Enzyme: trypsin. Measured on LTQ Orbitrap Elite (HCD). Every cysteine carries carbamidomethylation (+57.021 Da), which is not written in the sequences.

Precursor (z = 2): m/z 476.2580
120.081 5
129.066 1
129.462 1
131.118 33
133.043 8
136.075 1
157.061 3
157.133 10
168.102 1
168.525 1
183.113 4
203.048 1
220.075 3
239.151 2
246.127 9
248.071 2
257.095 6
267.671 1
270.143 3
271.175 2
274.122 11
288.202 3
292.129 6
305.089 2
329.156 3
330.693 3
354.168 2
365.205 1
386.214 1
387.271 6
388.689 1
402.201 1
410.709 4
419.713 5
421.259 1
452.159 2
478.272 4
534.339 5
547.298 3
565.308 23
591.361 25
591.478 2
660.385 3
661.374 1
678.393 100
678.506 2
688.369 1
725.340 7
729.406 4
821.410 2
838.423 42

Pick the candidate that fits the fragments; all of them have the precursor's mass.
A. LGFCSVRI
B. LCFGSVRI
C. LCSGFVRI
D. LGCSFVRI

Candidate C.

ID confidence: 99%
Peaks accounted for:
678.39 → y6+
838.42 → y7+
591.36 → y5+
274.12 → b2+
246.13 → a2+
133.04 → imm. C(cam)
292.13 → internal-SGF
387.27 → y3+
120.08 → imm. F
534.34 → y4+
419.71 → y7++
410.71 → b7++
220.08 → internal-CS-CO
288.20 → y2+
330.69 → y6-H2O++
660.39 → y6-H2O+
248.07 → internal-CS
271.18 → y2-NH3+
305.09 → internal-CSG
452.16 → internal-CSGF
267.67 → y4++